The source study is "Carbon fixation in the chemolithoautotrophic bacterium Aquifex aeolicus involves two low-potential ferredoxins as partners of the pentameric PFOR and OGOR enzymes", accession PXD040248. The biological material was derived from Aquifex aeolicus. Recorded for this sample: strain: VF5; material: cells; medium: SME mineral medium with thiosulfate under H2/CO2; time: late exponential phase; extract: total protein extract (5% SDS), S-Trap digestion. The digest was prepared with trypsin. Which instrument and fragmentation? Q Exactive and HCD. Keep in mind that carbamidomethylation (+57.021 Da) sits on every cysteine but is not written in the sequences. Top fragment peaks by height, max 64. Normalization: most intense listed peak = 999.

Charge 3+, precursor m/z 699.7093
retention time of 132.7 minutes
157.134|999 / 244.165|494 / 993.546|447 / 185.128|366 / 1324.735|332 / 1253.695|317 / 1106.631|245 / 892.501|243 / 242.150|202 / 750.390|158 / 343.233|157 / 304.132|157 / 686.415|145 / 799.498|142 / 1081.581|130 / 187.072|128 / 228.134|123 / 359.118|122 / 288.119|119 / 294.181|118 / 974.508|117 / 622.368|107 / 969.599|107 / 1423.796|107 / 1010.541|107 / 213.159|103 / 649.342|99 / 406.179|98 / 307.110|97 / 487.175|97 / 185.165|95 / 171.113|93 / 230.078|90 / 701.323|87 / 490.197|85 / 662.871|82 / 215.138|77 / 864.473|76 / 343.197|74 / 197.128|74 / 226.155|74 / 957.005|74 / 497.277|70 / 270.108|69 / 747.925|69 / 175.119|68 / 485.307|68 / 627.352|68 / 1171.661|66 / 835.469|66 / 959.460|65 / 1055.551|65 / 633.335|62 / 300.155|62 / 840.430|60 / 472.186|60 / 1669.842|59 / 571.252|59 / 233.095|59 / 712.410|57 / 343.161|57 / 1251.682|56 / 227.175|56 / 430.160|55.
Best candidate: ALGETMAVAFLTGNVHQIPK
Posterior probability: 0.99
Alternative assignments: none in contention
Calculated mass: 2096.1088 Da
Mass error: -1.3 ppm
Matched intensity: 62%
Organism: Aquifex aeolicus
Observed mass: 2096.106 Da
Residues the ladder does not order: A1-L2, E4-M6, G13-V15, Q17-I18, P19-K20
Peaks accounted for:
157.134  a2
171.113  int LG
185.128  b2
187.072  int GE
197.128  int LT-H2O
215.138  int LT
226.155  y2-H2O
233.095  int TM
242.150  b3
244.165  y2
270.108  int GET-H2O
288.119  int GET
300.155  int LGE
304.132  int TMA
485.307  y4
497.277  y9++
622.368  y5
627.352  y11++
662.871  y12++
712.410  y13++
747.925  y14++
892.501  y8
957.005  y18++
993.546  y9
1106.631  y10
1253.695  y11
1324.735  y12
1423.796  y13